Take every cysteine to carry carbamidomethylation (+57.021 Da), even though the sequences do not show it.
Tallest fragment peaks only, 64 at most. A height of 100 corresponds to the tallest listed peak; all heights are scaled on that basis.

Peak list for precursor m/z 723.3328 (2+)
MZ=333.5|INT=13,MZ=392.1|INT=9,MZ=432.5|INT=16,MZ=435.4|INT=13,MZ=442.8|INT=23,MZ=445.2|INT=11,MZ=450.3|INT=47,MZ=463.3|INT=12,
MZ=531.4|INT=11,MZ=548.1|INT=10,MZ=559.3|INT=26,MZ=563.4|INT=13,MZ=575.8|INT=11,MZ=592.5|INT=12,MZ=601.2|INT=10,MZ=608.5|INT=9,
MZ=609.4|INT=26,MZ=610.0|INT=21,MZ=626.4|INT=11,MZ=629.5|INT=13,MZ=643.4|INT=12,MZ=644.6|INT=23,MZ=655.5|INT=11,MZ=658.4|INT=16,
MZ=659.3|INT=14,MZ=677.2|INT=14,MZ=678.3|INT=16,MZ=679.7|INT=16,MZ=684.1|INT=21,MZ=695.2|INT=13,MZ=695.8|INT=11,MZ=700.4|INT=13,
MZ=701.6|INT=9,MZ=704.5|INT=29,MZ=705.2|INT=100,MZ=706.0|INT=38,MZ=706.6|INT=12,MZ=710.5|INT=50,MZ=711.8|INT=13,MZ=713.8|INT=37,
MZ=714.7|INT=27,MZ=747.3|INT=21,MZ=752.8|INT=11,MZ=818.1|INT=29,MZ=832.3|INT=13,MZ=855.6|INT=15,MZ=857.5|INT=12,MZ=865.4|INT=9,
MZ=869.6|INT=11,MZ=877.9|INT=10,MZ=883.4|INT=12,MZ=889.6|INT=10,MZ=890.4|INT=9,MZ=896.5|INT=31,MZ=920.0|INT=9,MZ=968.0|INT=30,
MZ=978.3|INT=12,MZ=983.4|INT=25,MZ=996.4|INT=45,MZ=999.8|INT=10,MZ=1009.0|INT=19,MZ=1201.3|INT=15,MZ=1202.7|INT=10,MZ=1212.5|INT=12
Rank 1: DEFASWFLDTSK
Reliability: secure
Close rivals: none in contention
Modifications: none
Chemical formula: C67H92N14O22
Precursor mass error: -0.0 ppm
Share of listed intensity explained: 26%
Backbone bonds with an ion: 7 of 11
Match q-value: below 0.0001
Measured neutral mass: 1444.651 Da
Peak identities: 450.3 y4, 563.4 y5, 710.5 y6, 896.5 y7, 983.4 y8, 392.1 b3, 463.3 b4, 883.4 b7, 996.4 b8, 1212.5 b10, 445.2 b4-H2O, 865.4 b7-H2O, 713.8 precursor-H2O^2+

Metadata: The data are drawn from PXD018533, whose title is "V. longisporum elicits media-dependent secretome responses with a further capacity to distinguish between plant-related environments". Sample from Verticillium longisporum. Conditions of this sample: strain: Vl43; material: culture supernatant (exoproteome); medium: simulated xylem medium; time: 4 days in test medium after 4 days pre-culture. Enzyme used for proteolysis: trypsin. Mass spectrometer LTQ Orbitrap Velos, fragmentation CID. Fragments were measured at unit resolution, so match them within 0.5 m/z.